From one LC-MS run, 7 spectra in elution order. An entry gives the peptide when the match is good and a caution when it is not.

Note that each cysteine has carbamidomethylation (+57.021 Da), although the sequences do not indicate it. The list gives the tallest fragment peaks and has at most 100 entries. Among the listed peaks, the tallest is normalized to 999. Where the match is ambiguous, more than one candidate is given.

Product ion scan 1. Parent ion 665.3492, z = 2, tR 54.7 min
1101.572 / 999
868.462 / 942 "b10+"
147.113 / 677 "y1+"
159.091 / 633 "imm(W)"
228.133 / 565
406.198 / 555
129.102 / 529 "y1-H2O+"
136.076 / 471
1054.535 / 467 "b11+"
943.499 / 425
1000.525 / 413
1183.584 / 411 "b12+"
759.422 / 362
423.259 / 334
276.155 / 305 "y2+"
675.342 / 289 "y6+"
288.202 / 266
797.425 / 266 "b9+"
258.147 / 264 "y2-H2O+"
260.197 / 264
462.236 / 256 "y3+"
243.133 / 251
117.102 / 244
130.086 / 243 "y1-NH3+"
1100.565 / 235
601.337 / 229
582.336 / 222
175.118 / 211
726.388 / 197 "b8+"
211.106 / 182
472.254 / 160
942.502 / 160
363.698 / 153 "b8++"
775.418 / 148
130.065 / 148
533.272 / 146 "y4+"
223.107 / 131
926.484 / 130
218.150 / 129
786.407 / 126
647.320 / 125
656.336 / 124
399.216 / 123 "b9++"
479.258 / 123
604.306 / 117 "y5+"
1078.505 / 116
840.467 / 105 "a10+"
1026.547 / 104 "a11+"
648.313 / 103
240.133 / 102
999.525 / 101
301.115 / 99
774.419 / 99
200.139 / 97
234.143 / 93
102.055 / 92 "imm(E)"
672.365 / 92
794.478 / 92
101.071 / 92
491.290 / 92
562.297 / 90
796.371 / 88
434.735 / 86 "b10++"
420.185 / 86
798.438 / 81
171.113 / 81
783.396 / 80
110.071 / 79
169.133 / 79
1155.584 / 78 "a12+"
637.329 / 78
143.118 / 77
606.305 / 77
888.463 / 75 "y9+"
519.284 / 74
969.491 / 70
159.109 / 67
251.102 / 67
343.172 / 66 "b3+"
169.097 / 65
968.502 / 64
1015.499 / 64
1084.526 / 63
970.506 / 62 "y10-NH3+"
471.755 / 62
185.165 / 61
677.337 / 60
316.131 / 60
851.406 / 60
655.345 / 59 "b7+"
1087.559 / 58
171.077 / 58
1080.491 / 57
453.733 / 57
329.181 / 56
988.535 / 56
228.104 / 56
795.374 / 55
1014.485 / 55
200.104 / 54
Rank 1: ARDVAAAAAAWEK
Assignment confidence: 99%
Modified residues: none
Measured neutral mass: 1328.684 Da
Likely also present: VQTGPAVNGTDLR, charge 2, m/z 664.35; its peaks: y1+ 175.118, b2+ 228.133, y2+ 288.202, b3+ 329.181, y9+ 942.502, y10+ 999.525, y11+ 1100.565

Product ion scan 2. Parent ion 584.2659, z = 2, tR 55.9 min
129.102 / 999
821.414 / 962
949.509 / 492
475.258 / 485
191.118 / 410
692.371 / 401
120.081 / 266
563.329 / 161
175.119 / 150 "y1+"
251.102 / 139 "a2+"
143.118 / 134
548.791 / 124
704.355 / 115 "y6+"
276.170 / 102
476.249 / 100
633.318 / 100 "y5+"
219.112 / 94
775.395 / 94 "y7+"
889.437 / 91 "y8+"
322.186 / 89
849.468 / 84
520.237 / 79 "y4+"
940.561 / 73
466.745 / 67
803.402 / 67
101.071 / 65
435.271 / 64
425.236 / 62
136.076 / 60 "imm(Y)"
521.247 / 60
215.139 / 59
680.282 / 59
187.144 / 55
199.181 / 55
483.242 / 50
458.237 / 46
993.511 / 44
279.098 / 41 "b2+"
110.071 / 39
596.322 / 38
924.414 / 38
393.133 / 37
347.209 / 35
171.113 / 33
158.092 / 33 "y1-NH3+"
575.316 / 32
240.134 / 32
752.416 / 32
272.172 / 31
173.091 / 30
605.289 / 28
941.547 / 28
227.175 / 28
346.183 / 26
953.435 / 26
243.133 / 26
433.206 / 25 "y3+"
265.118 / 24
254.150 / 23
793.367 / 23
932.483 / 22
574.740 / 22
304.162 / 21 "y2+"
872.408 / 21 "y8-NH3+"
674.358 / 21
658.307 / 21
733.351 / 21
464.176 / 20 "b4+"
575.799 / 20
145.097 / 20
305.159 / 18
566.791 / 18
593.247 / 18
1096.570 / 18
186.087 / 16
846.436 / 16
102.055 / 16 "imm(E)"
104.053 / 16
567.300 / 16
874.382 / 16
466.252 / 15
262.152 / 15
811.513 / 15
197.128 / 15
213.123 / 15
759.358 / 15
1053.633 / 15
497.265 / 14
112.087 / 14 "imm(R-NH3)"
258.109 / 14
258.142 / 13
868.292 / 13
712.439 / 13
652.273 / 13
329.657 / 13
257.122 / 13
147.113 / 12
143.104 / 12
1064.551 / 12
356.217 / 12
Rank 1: DYNAALSEER
Assignment confidence: 90%
Modified residues: none
Measured neutral mass: 1166.517 Da
Likely also present: AFKEEQIFR, charge 2, m/z 584.31; its peaks: b2+ 219.112, y2+ 322.186, b3+ 347.209, y3+ 435.271, b4+ 476.249, y4+ 563.329, b5+ 605.289, y5+ 692.371, b6+ 733.351, y6+ 821.414, b7+ 846.436, y7+ 949.509

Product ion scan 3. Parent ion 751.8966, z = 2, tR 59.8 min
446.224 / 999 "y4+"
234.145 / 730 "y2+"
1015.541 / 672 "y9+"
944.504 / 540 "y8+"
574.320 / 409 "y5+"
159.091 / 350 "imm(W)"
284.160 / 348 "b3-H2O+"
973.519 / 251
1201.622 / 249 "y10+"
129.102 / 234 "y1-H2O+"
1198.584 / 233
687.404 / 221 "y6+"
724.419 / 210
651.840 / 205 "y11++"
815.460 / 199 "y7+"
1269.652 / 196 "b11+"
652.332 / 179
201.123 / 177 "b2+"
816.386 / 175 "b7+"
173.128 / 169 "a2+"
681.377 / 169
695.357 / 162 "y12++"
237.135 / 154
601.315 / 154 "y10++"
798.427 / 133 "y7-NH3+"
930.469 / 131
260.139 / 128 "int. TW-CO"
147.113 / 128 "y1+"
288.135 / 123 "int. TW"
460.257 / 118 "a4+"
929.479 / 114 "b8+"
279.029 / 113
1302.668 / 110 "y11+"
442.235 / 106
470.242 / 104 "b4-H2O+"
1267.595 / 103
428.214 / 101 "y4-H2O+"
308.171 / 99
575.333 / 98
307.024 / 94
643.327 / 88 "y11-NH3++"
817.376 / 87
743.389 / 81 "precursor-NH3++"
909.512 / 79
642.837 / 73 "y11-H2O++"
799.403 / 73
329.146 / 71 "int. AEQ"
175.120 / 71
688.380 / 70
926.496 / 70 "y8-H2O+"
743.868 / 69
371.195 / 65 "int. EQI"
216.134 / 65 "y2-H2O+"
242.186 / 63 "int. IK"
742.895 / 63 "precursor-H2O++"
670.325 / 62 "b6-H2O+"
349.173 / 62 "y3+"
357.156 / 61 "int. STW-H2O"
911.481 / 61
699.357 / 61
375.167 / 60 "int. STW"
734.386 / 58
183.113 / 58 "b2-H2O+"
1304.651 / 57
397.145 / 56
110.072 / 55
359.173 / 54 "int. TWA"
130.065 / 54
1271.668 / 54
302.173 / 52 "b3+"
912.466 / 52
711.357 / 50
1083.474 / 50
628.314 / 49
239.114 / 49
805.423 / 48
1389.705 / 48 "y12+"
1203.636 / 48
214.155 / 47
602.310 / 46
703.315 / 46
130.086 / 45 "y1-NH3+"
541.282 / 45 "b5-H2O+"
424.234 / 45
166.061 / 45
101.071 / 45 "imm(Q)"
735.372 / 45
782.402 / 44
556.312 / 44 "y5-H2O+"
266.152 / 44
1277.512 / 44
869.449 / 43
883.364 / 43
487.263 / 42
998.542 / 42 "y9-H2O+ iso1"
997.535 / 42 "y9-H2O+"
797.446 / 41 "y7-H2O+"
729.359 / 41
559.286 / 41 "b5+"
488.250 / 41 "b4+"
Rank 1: LSTWAEQIKPDSK
Assignment confidence: 99%
Modified residues: none
Measured neutral mass: 1501.779 Da

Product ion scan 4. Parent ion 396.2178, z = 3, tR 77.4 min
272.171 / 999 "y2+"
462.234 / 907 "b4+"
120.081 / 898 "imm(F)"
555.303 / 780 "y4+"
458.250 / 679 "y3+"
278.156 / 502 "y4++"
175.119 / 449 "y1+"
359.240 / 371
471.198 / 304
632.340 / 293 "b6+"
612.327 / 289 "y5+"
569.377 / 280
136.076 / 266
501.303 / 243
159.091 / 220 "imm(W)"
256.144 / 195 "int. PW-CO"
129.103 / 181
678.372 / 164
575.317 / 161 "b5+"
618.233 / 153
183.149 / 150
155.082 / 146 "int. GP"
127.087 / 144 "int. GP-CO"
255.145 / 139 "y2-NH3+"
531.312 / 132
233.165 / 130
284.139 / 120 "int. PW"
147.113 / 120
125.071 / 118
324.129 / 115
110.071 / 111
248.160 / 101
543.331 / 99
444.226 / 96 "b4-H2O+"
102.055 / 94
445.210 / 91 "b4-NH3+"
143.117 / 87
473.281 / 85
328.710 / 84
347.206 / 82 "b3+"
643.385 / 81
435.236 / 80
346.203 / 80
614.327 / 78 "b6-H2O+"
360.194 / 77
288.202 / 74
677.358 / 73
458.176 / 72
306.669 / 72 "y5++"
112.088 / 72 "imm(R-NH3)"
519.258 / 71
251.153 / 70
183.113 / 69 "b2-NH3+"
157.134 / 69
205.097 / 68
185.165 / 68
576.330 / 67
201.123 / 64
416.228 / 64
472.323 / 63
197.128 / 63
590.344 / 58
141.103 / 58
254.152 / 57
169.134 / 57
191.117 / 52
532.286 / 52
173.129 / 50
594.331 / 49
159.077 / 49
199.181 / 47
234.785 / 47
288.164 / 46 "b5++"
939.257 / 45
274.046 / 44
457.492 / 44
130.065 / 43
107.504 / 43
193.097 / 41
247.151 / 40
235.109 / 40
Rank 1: KAFDLGPWPR
Assignment confidence: 99%
Modified residues: none
Measured neutral mass: 1185.632 Da

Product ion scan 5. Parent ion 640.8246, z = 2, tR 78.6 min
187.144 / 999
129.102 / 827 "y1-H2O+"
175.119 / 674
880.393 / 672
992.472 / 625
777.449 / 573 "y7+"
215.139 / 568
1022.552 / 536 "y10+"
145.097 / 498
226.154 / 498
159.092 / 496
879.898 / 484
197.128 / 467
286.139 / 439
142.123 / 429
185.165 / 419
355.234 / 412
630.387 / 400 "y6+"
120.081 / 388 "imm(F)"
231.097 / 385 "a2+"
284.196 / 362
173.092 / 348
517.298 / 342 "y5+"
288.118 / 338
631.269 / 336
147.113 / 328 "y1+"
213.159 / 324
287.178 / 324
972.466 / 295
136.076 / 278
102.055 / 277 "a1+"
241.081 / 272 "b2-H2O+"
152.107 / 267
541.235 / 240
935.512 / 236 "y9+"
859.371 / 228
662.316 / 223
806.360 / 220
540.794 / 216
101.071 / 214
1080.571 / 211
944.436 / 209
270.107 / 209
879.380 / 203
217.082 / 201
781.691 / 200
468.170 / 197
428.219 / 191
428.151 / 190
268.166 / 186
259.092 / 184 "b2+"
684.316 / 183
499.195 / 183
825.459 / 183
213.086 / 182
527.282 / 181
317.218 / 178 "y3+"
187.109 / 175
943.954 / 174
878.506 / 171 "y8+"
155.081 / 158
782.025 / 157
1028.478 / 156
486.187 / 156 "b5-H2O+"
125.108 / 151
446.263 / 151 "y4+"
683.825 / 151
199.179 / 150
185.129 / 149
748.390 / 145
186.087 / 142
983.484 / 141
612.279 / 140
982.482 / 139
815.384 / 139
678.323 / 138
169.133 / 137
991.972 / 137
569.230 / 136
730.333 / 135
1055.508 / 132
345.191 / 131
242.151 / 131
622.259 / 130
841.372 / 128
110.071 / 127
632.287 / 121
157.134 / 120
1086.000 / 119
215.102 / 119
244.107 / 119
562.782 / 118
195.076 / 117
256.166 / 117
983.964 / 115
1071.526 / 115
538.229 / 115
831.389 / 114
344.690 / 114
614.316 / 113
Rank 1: EESGTFLAEGLK
Assignment confidence: 99%
Modified residues: none
Measured neutral mass: 1279.635 Da

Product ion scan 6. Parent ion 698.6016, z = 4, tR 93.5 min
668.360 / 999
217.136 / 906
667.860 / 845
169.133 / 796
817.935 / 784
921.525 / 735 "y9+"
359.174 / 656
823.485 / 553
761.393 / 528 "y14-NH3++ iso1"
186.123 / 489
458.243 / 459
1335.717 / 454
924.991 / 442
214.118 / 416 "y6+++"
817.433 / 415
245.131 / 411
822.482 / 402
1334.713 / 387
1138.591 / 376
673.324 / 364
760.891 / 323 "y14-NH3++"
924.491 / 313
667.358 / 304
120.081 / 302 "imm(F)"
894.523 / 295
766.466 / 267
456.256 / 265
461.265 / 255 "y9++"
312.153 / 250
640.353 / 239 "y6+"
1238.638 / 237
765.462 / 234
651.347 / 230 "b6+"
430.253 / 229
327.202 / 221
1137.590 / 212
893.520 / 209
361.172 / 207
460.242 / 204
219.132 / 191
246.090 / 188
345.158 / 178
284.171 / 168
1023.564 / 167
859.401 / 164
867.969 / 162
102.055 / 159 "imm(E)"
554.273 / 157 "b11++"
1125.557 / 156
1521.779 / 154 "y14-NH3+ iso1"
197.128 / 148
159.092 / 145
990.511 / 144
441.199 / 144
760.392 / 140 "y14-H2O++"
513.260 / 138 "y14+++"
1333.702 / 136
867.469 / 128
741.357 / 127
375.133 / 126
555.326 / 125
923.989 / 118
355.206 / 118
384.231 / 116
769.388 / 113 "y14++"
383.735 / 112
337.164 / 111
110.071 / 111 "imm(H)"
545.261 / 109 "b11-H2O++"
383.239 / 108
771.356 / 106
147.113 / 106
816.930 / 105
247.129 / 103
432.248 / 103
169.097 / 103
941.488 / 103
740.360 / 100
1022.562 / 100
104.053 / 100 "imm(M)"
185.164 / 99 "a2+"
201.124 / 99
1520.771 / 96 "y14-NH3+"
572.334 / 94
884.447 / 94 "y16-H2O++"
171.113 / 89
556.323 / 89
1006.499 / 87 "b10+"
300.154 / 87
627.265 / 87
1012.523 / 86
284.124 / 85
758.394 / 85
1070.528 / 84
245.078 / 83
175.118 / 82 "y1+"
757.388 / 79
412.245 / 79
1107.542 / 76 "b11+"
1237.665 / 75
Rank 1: LVHTEAPGSNTFEMQDIPAISAVAHR
Assignment confidence: 60%
Next best: IVHTEAPGSNTFEMQDIPAISAVAHR [30%]
Measured neutral mass: 2790.377 Da
Likely also present: IMNVIGEPVDEAGPLVTAHK, charge 3, m/z 697.37; its peaks: y1+ 147.113, b2+ 245.131, y2+ 284.171, y3+ 355.206, b3+ 359.174, y4+ 456.256, b4+ 458.243, y5+ 555.326, b7+ 757.388, y7+ 765.462, y8+ 822.482, y9+ 893.520, y10+ 1022.562, y11+ 1137.590, y13+ 1333.702

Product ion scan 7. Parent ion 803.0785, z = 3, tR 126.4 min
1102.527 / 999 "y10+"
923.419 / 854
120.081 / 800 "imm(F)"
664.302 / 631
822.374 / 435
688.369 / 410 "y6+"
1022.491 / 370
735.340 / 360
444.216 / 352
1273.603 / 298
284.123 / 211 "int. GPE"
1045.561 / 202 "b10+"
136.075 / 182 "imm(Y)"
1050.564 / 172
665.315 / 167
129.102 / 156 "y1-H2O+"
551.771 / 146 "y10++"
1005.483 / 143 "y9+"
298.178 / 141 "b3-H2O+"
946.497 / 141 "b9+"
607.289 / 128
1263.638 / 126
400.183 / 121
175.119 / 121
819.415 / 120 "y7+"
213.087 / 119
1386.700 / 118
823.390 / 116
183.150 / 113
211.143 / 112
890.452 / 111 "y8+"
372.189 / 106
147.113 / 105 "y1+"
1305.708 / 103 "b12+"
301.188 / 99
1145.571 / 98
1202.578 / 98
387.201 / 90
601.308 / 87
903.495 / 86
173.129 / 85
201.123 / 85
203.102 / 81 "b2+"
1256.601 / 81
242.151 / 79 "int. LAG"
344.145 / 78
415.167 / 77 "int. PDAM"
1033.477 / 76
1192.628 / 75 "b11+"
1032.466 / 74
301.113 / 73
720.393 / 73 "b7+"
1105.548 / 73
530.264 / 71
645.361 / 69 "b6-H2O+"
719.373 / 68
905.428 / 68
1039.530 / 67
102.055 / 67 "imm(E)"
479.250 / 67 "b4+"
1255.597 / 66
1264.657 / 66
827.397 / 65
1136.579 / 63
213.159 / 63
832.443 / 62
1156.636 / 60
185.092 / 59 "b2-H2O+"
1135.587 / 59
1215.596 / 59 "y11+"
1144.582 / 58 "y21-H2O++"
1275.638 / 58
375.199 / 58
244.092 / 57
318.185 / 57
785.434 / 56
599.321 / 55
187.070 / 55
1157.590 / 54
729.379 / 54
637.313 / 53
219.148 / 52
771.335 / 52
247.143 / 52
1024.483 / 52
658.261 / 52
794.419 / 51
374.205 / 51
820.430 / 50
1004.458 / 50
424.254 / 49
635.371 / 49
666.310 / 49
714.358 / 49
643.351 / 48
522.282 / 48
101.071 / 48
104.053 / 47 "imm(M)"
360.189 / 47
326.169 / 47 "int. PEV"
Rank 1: TTIYLAGPEVFLPDAMPIMAEK
Assignment confidence: 99%
Modified residues: none
Measured neutral mass: 2406.214 Da

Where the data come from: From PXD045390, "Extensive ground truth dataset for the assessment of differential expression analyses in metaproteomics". The proteins were cleaved with trypsin. Spectra were recorded on Orbitrap Exploris 480 using HCD fragmentation.